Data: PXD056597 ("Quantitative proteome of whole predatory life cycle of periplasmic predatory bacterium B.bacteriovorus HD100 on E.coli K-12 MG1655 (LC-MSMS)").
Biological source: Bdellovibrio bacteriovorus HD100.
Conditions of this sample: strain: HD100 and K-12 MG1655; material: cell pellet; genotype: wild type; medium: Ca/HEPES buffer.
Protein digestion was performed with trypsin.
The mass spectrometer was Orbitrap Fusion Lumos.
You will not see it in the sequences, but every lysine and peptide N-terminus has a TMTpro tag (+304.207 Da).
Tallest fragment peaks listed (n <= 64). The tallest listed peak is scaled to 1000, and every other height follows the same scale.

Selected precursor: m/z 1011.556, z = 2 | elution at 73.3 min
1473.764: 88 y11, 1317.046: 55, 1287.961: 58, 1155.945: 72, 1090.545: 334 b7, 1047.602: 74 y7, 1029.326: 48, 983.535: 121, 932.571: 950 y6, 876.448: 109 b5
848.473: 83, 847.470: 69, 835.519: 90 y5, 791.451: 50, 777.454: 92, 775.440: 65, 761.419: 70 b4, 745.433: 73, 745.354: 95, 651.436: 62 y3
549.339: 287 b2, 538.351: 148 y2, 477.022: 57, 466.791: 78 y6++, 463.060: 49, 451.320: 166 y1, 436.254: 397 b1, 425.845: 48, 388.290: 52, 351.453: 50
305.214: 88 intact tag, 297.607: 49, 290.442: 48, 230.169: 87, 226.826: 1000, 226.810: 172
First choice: MLPDDVDPPSISK
Conf.: 0.99
Next best: none close
Formula: C77[13C]14H150N16[15N]4O28S | Calculated mass: 2021.1000 Da | Intensity explained: 54% | Protein match: Acriflavin resistance protein (acrD, Q6MP63) | Organism: Bdellovibrio bacteriovorus | Residues whose order the peaks leave open: P3-D4, P9-S10